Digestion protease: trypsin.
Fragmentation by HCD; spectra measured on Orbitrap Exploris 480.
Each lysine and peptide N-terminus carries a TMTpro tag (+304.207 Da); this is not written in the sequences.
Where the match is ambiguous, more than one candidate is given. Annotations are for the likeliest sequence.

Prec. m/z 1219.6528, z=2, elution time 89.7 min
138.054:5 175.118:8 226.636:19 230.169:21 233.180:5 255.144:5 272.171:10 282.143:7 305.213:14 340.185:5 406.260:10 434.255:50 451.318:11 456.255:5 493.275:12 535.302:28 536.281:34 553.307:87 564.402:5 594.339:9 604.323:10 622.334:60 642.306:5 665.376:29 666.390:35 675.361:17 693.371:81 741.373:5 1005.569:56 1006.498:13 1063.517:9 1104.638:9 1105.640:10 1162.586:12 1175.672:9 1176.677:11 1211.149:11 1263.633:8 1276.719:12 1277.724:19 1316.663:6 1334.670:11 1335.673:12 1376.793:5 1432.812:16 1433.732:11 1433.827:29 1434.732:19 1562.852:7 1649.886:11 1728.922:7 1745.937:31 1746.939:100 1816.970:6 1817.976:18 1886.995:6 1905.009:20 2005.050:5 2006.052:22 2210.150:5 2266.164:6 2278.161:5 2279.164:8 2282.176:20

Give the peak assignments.
175.118,y1
272.171,y2
456.255,y4
553.307,y5
666.390,y6
1005.569,y9
1104.638,y10
1175.672,y11
1276.719,y12
1432.812,y14
1745.937,y17
1816.970,y18
2005.050,y20
434.255,b1
535.302,b2
622.334,b3
693.371,b4
1006.498,b7
1063.517,b8
1162.586,b9
1263.633,b10
1334.670,b11
1433.732,b12
255.144,y2-17
536.281,y5-17
1728.922,y17-17
604.323,b3-18
675.361,b4-18
1316.663,b11-18
406.260,a1
594.339,a3
665.376,a4
1211.149,p-17^2+
282.143,int(PPS)
340.185,int(PLE)
305.213,tag ion
1105.640,y10 iso1
1176.677,y11 iso1
1335.673,b11 iso1

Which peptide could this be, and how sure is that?
ETSAPSEGVTAVPLEIPPSPR (confidence 99%)